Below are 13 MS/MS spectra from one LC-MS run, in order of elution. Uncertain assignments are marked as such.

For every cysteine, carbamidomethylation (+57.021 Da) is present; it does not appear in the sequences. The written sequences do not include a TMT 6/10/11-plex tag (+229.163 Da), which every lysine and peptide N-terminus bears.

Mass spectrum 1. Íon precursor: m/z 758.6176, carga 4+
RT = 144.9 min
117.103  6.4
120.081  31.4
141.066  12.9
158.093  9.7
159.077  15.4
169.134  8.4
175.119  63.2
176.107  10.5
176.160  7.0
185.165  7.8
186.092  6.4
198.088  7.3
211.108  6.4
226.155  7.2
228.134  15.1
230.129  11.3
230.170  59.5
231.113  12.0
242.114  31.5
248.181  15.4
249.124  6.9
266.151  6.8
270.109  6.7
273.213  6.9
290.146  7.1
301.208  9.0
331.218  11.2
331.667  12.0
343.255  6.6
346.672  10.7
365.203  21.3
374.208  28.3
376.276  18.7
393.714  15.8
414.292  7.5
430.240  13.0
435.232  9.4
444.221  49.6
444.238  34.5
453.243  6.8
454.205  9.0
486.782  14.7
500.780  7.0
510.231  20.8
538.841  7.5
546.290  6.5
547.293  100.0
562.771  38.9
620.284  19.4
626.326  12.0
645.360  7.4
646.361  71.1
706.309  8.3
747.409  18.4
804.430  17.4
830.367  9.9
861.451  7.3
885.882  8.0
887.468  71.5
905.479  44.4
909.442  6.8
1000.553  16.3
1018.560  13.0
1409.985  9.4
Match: TTDVTGTIIQFTGDDGSAAEM(+15.99)VMPGDR with an M+1 precursor, 0.50 / TTDVTGTIIQFTGDDGSAAEMVM(+15.99)PGDR with an M+1 precursor, 0.40
Peak annotations (best match): b3 (547.293), b7-H2O (887.468), b4 (646.361), y1 (175.119), tag ion (230.170), y4 (444.221), b7 (905.479), imm(F) (120.081), b5 (747.409), b6 (804.430), b8-H2O (1000.553), int(TG) (159.077), b8 (1018.560), int(TG-H2O) (141.066), int(FT-H2O) (231.113), b1 (331.218), y1-NH3 (158.093), y2 (290.146), int(FT) (249.124), int(PGD) (270.109)

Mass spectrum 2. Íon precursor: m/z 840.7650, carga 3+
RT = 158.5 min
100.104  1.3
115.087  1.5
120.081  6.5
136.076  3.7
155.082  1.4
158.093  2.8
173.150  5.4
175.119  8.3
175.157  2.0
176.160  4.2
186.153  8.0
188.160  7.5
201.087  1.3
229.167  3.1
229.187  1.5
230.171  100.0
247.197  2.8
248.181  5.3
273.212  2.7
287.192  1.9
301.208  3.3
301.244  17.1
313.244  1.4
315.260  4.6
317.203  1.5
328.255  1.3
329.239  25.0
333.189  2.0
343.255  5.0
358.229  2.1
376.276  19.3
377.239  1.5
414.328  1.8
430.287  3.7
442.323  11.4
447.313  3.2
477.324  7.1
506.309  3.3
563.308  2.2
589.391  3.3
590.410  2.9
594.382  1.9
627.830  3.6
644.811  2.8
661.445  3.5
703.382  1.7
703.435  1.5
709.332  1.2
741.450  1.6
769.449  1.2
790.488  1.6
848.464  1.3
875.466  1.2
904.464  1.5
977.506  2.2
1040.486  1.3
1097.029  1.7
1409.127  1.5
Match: VIFNGNNYDEANQEALTK with a sodium ion in place of a proton (+21.982 Da) (unlocalised), 0.90
Peak annotations: tag ion (230.171), b1 (329.239), y1 (376.276), a1 (301.244), b2 (442.323), y2 (477.324), imm(F) (120.081), imm(Y) (136.076), y9++ (627.830), y4 (661.445), b3 (589.391), y3 (590.410), y3-NH3++ (287.192), a2 (414.328), y5 (790.488), b4 (703.435)

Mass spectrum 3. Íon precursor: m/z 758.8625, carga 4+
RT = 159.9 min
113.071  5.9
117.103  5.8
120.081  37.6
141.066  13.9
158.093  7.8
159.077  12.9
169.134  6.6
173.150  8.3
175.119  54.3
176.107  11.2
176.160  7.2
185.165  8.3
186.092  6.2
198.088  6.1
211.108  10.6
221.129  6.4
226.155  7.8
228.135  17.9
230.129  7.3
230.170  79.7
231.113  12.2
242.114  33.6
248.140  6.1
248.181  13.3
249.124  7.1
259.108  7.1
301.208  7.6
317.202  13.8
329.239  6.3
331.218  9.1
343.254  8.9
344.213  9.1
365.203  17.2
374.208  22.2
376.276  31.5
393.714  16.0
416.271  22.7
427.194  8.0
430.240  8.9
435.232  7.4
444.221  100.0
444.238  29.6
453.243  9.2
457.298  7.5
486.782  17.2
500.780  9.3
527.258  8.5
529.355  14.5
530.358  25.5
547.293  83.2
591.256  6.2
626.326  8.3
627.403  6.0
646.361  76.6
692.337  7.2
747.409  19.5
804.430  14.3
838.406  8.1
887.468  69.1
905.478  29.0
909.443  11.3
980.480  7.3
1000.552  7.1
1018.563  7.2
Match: TTDVTGTIIQFTGDDGSAAEMVM(+15.99)PGDR with an M+2 precursor, 0.75 / TTDVTGTIIQFTGDDGSAAEM(+15.99)VMPGDR with an M+2 precursor, 0.10 / TTDVTGTIIQ(+0.98)FTGDDGSAAEMVM(+15.99)PGDR with an M+1 precursor, 0.05
Peak annotations (best match): y4 (444.221), b3 (547.293), tag ion (230.170), b4 (646.361), b7-H2O (887.468), y1 (175.119), imm(F) (120.081), b7 (905.478), b5 (747.409), b6 (804.430), int(TG-H2O) (141.066), int(TG) (159.077), int(FT-H2O) (231.113), b1 (331.218), y5-CH4SO (527.258), y6-CH4SO (626.326), y4-NH3 (427.194), y1-NH3 (158.093), b8 (1018.563), int(FT) (249.124), b8-H2O (1000.552), int(FT-CO) (221.129), y5 (591.256)

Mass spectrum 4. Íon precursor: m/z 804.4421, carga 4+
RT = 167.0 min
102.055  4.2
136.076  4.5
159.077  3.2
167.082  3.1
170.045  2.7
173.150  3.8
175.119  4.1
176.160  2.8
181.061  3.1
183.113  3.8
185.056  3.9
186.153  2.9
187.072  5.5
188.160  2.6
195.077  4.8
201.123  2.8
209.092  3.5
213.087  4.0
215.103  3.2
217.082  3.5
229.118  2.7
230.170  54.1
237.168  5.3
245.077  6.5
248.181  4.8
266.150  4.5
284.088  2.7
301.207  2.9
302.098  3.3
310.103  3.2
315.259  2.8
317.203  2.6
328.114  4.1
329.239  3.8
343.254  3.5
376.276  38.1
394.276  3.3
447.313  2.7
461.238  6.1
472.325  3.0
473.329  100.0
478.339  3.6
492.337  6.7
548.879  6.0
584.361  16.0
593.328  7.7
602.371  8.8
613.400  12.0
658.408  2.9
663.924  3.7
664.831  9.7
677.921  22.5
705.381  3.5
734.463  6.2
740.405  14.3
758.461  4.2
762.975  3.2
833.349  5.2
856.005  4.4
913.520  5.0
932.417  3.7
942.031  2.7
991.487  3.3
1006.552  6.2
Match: VTKPVIEEIGGEDGEVDETGVEPK with an M+1 precursor, 0.99
Peak annotations: y2 (473.329), tag ion (230.170), y1 (376.276), b8++ (677.921), y3-H2O (584.361), b7++ (613.400), y3 (602.371), b5++ (492.337), int(ED) (245.077), b15++ (1006.552), b9++ (734.463), b6++ (548.879), int(GE) (187.072), y2++ (237.168), b13++ (913.520), b12++ (856.005), y5 (758.461), imm(E) (102.055), b1 (329.239), int(ED-CO) (217.082), b3++ (394.276), int(GED) (302.098), int(VD) (215.103), int(TG) (159.077), b10++ (762.975), int(EV-CO) (201.123), int(GED-H2O) (284.088), int(EV) (229.118), b14++ (942.031)

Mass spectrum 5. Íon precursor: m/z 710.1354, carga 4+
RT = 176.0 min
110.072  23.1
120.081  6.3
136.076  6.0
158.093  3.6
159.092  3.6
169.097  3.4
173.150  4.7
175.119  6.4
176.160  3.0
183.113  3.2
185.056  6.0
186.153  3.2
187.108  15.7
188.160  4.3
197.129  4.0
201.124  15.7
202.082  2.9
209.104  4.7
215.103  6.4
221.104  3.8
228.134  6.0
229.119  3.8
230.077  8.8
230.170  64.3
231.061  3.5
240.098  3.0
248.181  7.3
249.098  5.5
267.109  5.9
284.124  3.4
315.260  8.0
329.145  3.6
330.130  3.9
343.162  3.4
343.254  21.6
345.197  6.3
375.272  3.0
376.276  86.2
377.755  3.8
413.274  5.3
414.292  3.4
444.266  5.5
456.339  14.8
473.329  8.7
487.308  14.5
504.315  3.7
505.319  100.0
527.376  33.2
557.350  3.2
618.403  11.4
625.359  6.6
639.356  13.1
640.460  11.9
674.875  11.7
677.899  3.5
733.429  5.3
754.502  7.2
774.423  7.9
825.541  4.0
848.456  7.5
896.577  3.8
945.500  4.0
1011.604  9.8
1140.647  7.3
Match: LIAINAADEHAAQINDVDDIEK with an M+1 precursor, 0.99
Peak annotations: y2 (505.319), y1 (376.276), tag ion (230.170), b3 (527.376), imm(H) (110.072), b1 (343.254), int(DI-CO) (201.124), int(DV-CO) (187.108), b2 (456.339), y2-H2O (487.308), b10++ (639.356), b4 (640.460), b11++ (674.875), y3 (618.403), b8 (1011.604), int(ND) (230.077), a1 (315.260), b13++ (774.423), y5 (848.456), b9 (1140.647), b5 (754.502), int(DV) (215.103), int(IN) (228.134), int(EH) (267.109), int(EH-H2O) (249.098), y4 (733.429), int(HA) (209.104), b16++ (945.500), b6 (825.541), int(DVD) (330.130), int(DI) (229.119), b7 (896.577), int(NDV) (329.145), int(DD) (231.061), int(IND) (343.162), int(ND-CO) (202.082)

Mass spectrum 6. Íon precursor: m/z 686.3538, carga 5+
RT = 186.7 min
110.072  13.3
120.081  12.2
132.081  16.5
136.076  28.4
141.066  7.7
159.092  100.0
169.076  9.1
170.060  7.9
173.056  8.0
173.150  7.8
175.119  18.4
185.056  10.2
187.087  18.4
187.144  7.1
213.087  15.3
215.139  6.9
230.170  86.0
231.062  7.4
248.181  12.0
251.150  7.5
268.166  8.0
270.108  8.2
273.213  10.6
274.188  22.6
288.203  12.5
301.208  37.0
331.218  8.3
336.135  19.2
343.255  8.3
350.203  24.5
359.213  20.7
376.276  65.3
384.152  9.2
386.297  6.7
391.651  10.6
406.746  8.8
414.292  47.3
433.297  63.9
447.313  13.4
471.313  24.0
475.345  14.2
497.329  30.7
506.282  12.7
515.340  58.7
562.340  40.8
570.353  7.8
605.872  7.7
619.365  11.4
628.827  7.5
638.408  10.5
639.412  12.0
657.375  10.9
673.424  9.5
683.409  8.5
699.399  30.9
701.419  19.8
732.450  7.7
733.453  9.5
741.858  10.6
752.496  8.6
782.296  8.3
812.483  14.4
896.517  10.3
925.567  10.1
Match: ALTWPDGEGM(+15.99)DQIVDDGGDATLLLHEGK, 0.85
Peak annotations: imm(W) (159.092), tag ion (230.170), y1 (376.276), y2 (433.297), b3 (515.340), b2 (414.292), y3 (562.340), b1 (301.208), y4 (699.399), b3-H2O (497.329), y4++ (350.203), b4 (701.419), int(PD) (213.087), y5 (812.483), imm(H) (110.072), a1 (273.213), y6 (925.567), a4 (673.424), y5++ (406.746), b4-H2O (683.409), int(PDG) (270.108), int(DG) (173.056), y8++ (570.353), y9++ (605.872), int(LH) (251.150), int(DD) (231.062), int(LT-CO) (187.144), int(LT) (215.139), a2 (386.297)

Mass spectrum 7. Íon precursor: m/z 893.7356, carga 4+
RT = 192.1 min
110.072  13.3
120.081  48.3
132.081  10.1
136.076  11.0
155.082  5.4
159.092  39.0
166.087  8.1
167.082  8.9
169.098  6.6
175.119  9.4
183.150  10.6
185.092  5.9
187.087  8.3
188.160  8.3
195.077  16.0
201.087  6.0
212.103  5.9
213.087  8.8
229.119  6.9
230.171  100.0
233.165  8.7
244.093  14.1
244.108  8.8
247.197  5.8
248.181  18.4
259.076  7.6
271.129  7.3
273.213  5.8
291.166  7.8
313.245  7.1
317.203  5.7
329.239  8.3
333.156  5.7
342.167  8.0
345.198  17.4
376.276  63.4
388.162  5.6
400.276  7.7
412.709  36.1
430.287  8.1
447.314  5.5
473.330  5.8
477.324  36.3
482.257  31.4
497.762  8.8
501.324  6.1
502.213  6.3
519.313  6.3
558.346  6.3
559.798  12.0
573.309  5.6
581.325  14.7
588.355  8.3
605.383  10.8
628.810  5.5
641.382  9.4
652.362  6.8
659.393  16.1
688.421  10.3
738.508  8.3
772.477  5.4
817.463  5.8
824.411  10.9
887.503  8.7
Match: DHVAGDLGFDPLGLKPTDAAGLAEM(+15.99)QTK with an M+1 precursor, 0.85
Peak annotations: tag ion (230.171), y1 (376.276), imm(F) (120.081), y2 (477.324), b6++ (412.709), b2 (482.257), b1 (345.198), b3 (581.325), int(AGD) (244.093), imm(H) (110.072), b6 (824.411), y3 (605.383), y4-CH4SO (688.421), b8++ (497.762), int(PLGLK) (738.508), y3-NH3 (588.355), b3++ (291.166), b4 (652.362), y5-CH4SO (817.463), a1 (317.203), b10++ (628.810)

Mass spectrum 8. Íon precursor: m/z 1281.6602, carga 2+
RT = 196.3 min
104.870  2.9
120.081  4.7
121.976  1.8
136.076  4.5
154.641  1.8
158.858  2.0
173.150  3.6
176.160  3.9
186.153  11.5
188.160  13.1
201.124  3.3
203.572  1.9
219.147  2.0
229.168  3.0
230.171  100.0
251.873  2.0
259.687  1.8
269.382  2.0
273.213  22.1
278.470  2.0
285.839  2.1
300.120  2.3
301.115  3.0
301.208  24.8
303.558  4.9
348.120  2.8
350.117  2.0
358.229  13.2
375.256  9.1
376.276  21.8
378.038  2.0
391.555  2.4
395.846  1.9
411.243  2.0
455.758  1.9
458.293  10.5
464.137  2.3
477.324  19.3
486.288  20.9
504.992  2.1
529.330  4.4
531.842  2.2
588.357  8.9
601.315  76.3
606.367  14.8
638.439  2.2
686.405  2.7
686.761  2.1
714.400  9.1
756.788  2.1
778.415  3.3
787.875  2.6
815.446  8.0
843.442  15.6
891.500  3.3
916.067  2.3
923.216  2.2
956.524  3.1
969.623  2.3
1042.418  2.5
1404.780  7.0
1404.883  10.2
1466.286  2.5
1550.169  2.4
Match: AGQDLELTTDYSFLGDETK with an M+1 precursor, 0.99
Peak annotations: tag ion (230.171), b4 (601.315), b1 (301.208), a1 (273.213), y1 (376.276), b3 (486.288), y2 (477.324), b6 (843.442), y3 (606.367), b2 (358.229), a3 (458.293), b5 (714.400), y3-H2O (588.357), a6 (815.446), imm(F) (120.081), imm(Y) (136.076), y6 (891.500), y5 (778.415), b7 (956.524), int(GQD) (301.115), a5 (686.405)

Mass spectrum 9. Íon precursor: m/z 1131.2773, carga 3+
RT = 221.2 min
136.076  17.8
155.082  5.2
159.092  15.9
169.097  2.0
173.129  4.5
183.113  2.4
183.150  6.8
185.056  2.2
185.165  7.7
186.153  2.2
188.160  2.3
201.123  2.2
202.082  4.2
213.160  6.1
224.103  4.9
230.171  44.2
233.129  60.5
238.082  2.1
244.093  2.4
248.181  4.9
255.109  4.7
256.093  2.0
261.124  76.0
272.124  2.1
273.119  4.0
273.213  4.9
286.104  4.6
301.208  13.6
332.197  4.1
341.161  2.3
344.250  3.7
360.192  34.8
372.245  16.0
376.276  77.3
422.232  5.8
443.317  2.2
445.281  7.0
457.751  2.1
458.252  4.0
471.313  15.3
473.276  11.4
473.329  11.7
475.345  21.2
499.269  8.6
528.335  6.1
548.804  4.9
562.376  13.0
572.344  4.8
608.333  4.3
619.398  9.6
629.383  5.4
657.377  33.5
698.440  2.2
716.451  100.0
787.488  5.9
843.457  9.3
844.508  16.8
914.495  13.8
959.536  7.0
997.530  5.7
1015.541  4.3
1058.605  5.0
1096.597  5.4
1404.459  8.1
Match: AAVGEWATVTDSANSAPYVLVVDGAPGSVK with an M+2 precursor, 0.98
Peak annotations: y5 (716.451), y1 (376.276), int(PY) (261.124), int(PY-CO) (233.129), tag ion (230.171), int(PYV) (360.192), b5 (657.377), y2 (475.345), imm(Y) (136.076), y7 (844.508), b2 (372.245), imm(W) (159.092), b3 (471.313), b7 (914.495), b1 (301.208), y3 (562.376), int(PYVL) (473.276), y4 (619.398), b6 (843.457), int(VL-CO) (185.165), y8 (959.536), b4 (528.335), int(VL) (213.160), y6 (787.488), b8-H2O (997.530), a5 (629.383), b9-H2O (1096.597), int(PG) (155.082), y9 (1058.605), a1 (273.213), int(PYVLV) (572.344), int(SAN-H2O) (255.109), int(TV-CO) (173.129), b8 (1015.541), int(NS) (202.082), int(SAN) (273.119), a2 (344.250), int(TV-H2O) (183.113), int(DGA) (244.093), a3 (443.317), y5-H2O (698.440), int(TV) (201.123), int(VDG) (272.124), int(AP) (169.097)

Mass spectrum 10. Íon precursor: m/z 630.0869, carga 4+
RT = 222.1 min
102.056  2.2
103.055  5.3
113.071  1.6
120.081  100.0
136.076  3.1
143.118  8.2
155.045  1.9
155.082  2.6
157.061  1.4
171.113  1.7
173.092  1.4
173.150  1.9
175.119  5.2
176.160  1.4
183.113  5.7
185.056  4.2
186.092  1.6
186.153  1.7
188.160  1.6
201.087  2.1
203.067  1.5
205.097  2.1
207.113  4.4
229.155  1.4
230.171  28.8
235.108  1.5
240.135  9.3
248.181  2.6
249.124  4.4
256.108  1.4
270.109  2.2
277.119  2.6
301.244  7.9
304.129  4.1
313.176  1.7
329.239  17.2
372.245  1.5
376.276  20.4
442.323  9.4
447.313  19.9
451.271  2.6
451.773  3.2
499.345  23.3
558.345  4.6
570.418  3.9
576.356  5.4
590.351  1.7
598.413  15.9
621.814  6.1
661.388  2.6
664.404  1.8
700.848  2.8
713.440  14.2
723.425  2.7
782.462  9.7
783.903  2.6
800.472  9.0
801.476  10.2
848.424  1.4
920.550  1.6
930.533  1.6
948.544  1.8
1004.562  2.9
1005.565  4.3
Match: VLGVDSFGLSAPGDEVFEAK with a sodium ion in place of a proton (+21.982 Da) (unlocalised), 0.90
Peak annotations: imm(F) (120.081), tag ion (230.171), b3 (499.345), y1 (376.276), y2 (447.313), b1 (329.239), b4 (598.413), b5 (713.440), b6-H2O (782.462), b2 (442.323), b6 (800.472), int(LG-CO) (143.118), a1 (301.244), y9++ (621.814), y3 (576.356), y3-H2O (558.345), int(SF-CO) (207.113), int(FE-CO) (249.124), int(DS-H2O) (185.056), a4 (570.418), b8 (1004.562), y11++ (700.848), y4 (723.425), int(FE) (277.119), int(PG) (155.082), imm(E) (102.056), int(EA) (201.087), int(FG) (205.097), int(LG) (171.113), int(SF) (235.108), int(DS) (203.067), int(EA-CO) (173.092)

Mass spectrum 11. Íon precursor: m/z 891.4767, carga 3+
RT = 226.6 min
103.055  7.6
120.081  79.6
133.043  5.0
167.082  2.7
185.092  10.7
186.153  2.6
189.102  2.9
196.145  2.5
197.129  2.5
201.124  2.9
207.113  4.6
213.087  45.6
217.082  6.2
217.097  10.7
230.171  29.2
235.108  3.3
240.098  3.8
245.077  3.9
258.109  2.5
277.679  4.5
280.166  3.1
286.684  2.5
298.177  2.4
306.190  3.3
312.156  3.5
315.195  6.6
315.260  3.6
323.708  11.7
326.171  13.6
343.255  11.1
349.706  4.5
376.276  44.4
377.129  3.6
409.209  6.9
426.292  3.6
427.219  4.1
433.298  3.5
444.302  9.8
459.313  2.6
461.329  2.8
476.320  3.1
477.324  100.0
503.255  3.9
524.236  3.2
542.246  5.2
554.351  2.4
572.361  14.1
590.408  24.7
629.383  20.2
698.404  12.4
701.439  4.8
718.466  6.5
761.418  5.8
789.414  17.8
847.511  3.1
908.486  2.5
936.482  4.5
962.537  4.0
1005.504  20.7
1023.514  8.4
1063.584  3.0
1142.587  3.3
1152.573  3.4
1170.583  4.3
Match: LTQGCFSFLPDLTDEQITK with an M+1 precursor, 0.99
Peak annotations: y2 (477.324), imm(F) (120.081), int(PD) (213.087), y1 (376.276), tag ion (230.171), y3 (590.408), b7-H2O (1005.504), b4 (629.383), b5 (789.414), b3 (572.361), int(LPD) (326.171), b1 (343.255), int(PD-CO) (185.092), int(FS-H2O) (217.097), b2 (444.302), b7 (1023.514), y4 (718.466), int(TD) (217.082), a5 (761.418), int(PDLTD) (542.246), imm(C(cam)) (133.043), y4-NH3 (701.439), int(FS-CO) (207.113), b6 (936.482), b8 (1170.583), int(PDLT) (427.219), y6 (962.537), int(DE) (245.077), int(EQ-H2O) (240.098), b2-H2O (426.292), a1 (315.260), b8-H2O (1152.573), int(FS) (235.108), a8 (1142.587), y5 (847.511), y7 (1063.584), y2-H2O (459.313), int(EQ) (258.109), a6 (908.486), b3-H2O (554.351)

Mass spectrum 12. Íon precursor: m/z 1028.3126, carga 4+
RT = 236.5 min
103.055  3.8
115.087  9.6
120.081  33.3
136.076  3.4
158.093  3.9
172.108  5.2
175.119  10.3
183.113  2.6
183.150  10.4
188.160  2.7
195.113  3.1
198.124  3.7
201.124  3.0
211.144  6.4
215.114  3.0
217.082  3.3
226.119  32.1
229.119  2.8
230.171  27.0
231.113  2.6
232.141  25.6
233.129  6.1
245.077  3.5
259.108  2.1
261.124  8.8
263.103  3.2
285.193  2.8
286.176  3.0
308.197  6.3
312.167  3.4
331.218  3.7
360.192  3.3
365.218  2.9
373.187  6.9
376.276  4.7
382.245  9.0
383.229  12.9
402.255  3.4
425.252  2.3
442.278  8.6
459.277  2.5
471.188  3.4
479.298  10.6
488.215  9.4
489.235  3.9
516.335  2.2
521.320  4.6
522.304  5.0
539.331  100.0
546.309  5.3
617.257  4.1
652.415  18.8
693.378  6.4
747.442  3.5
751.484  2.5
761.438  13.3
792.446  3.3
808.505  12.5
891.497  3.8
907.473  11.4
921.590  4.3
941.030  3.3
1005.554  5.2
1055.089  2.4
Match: TAGSFVDVTGKPYVEVDTFVPQFDEIGVLPPIGR with an M+2 precursor, 0.99
Peak annotations: y5 (539.331), imm(F) (120.081), int(PQ) (226.119), tag ion (230.171), y2 (232.141), y6 (652.415), b11++ (761.438), y8 (808.505), b7 (907.473), int(LP-CO) (183.150), y1 (175.119), int(PQFD) (488.215), int(PY) (261.124), y4 (442.278), int(PQF) (373.187), b5 (693.378), int(LP) (211.144), int(LPP) (308.197), int(PY-CO) (233.129), b4 (546.309), b15++ (1005.554), y5-NH3 (522.304), y9 (921.590), int(PQFDE) (617.257), y1-NH3 (158.093), int(PYVE) (489.235), b13++ (891.497), b1 (331.218), int(PQ-CO) (198.124), int(DE) (245.077), imm(Y) (136.076), b2 (402.255), int(PYV) (360.192), int(DT) (217.082), b14++ (941.030), b6 (792.446), int(FD) (263.103), int(PP) (195.113), y2-NH3 (215.114), int(VT) (201.124), int(PPIG) (365.218), int(VE) (229.119), int(VT-H2O) (183.113), b3 (459.277), y7 (751.484), b16++ (1055.089), y4-NH3 (425.252), int(TGK) (516.335)

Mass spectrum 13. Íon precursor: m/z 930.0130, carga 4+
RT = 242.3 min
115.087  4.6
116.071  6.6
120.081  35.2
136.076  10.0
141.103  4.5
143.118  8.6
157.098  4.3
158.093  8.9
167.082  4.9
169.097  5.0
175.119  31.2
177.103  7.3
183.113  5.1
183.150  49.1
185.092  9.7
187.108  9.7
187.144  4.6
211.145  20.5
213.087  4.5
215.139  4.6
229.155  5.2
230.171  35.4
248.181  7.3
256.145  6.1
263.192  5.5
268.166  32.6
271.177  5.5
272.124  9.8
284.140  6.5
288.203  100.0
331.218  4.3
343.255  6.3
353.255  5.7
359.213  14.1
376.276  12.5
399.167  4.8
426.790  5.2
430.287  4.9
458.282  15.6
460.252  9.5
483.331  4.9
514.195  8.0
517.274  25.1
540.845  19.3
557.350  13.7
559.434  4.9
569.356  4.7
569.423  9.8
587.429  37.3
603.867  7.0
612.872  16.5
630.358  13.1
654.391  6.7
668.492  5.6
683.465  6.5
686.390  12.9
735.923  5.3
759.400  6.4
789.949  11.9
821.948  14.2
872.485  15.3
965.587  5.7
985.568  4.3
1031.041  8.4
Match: KPPALDGSM(+15.99)VGDVGFDPLGISTTIIELGGDLR with an M+2 precursor, 0.99
Peak annotations: y2 (288.203), int(PL-CO) (183.150), b1 (587.429), tag ion (230.171), imm(F) (120.081), int(PLG) (268.166), y1 (175.119), y5 (517.274), int(PL) (211.145), b6++ (540.845), b8++ (612.872), y8 (872.485), b12++ (821.948), y6 (630.358), b9++ (686.390), int(VGD) (272.124), int(DP-CO) (185.092), y4 (460.252), y1-NH3 (158.093), b16++ (1031.041), b8-H2O++ (603.867), y7 (759.400), y2-NH3 (271.177), b10++ (735.923), b4++ (426.790), int(PA) (169.097), b5++ (483.331), a1 (559.434), b7++ (569.356), int(TI) (215.139), int(TI-CO) (187.144), int(PA-CO) (141.103), int(DP) (213.087), int(VG) (157.098), y9 (985.568)

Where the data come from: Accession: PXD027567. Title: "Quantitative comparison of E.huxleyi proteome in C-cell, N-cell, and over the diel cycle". Sample: Emiliania huxleyi. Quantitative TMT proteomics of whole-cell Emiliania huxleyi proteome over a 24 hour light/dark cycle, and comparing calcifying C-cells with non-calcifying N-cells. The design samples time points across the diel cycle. Digestion: trypsin. Data were collected with HCD fragmentation on Q Exactive HF.